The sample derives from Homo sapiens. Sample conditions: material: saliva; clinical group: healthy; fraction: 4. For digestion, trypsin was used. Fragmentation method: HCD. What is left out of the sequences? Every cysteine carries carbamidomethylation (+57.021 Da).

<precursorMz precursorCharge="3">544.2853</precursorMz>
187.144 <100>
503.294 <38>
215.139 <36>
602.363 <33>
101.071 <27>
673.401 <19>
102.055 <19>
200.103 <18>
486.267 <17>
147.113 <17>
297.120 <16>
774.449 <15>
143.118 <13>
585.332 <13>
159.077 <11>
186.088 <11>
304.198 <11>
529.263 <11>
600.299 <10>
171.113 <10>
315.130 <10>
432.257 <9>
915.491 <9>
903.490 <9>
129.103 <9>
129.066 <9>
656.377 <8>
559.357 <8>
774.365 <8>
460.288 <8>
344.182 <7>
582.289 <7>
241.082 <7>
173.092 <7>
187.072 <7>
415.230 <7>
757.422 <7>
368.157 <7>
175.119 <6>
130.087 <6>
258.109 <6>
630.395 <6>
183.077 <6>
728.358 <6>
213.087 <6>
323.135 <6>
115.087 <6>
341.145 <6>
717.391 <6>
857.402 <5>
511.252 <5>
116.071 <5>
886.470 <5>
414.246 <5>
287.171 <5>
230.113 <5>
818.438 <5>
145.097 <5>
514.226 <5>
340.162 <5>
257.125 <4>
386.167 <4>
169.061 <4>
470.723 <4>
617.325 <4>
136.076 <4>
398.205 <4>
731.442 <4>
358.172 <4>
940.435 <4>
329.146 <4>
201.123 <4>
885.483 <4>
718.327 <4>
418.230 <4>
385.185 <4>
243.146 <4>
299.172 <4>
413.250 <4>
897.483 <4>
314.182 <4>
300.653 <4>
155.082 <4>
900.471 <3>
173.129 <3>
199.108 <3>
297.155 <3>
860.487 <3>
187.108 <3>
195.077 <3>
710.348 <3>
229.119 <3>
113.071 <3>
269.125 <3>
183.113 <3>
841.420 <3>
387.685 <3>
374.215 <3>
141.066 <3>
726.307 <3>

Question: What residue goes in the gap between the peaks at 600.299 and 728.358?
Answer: The distance between the peaks is 128.059, which fits the residue mass of glutamine (Q), 128.059.

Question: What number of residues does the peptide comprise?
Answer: A total of 15 residues.

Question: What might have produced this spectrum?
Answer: TLEGQAQETAVAQR[Deamidated]K [almost certain]

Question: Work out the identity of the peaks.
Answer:
147.113 y1
304.198 y2
432.257 y3
503.294 y4
602.363 y5
673.401 y6
774.449 y7
903.490 y8
215.139 b2
344.182 b3
529.263 b5
600.299 b6
728.358 b7
857.402 b8
129.103 y1-H2O
130.087 y1-NH3
287.171 y2-NH3
414.246 y3-H2O
415.230 y3-NH3
486.267 y4-NH3
585.332 y5-NH3
656.377 y6-NH3
757.422 y7-NH3
885.483 y8-H2O
886.470 y8-NH3
511.252 b5-H2O
582.289 b6-H2O
710.348 b7-H2O
940.435 b9-H2O
187.144 a2
143.118 int(AV-CO)
145.097 int(TA-CO)
155.082 int(TA-H2O)
159.077 int(EG-CO)
169.061 int(EG-H2O)
171.113 int(AV)
173.092 int(TA)
186.088 int(GQ)
187.072 int(EG)
200.103 int(QA)
230.113 int(QE-CO)
257.125 int(GQA)
258.109 int(QE)
297.120 int(EGQ-H2O)
299.172 int(VAQ)
315.130 int(EGQ)
329.146 int(AQE)
385.185 int(GQAQ)
386.167 int(EGQA)
101.071 imm(Q)
102.055 imm(E)

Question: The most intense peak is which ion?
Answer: m/z 187.144 is identified as a2, representing the first 2 residues (TL), charge 1+, minus CO.